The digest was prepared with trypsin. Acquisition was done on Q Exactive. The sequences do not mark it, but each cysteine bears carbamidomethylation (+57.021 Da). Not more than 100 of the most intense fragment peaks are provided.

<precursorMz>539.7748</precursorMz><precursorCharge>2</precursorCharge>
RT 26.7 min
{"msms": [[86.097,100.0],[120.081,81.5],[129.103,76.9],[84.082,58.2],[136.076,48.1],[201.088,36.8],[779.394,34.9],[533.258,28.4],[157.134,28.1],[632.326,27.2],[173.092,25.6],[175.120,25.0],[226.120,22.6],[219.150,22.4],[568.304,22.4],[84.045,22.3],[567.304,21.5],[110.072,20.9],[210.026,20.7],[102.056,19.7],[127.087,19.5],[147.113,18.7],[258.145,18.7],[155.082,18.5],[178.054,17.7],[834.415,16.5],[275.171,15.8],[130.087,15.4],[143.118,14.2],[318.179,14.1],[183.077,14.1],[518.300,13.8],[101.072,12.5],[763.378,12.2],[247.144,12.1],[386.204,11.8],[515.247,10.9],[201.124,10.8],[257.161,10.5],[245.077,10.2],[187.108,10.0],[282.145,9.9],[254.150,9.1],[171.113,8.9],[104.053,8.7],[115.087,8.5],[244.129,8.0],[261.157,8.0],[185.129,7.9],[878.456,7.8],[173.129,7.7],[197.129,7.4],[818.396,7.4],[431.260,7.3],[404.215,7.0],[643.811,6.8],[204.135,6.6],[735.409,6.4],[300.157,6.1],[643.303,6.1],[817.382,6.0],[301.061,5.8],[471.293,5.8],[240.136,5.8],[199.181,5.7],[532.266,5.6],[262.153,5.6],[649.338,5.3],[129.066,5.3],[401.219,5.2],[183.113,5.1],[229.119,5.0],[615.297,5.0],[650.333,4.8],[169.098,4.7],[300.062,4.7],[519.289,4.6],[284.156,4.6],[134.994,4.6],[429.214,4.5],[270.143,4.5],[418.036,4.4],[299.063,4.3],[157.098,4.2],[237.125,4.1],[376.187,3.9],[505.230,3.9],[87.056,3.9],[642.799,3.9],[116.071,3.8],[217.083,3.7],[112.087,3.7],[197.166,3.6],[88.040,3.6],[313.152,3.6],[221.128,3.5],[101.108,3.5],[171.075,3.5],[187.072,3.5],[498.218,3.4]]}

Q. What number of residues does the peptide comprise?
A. 9 residues long.

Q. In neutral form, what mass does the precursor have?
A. Computed: 1077.535 Da. Method: (m/z − 1.00728) × 2.

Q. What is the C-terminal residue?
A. K, lysine.

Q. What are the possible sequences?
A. EAVFVEEQK [99%]

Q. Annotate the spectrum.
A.
| m/z | ion |
|---|---|
| 84.045 | imm(E-H2O) |
| 84.082 | imm(K-NH3) |
| 101.072 | imm(Q) |
| 101.108 | imm(K) |
| 102.056 | a1 |
| 120.081 | imm(F) |
| 129.103 | y1-H2O |
| 130.087 | y1-NH3 |
| 147.113 | y1 |
| 173.092 | a2 |
| 183.077 | b2-H2O |
| 201.088 | b2 |
| 257.161 | y2-H2O |
| 258.145 | y2-NH3 |
| 275.171 | y2 |
| 282.145 | b3-H2O |
| 300.157 | b3 |
| 376.187 | FVE internal |
| 386.204 | y3-H2O |
| 404.215 | y3 |
| 429.214 | b4-H2O |
| 505.230 | FVEE internal |
| 515.247 | y4-H2O |
| 533.258 | y4 |
| 615.297 | y5-NH3 |
| 632.326 | y5 |
| 779.394 | y6 |
| 878.456 | y7 |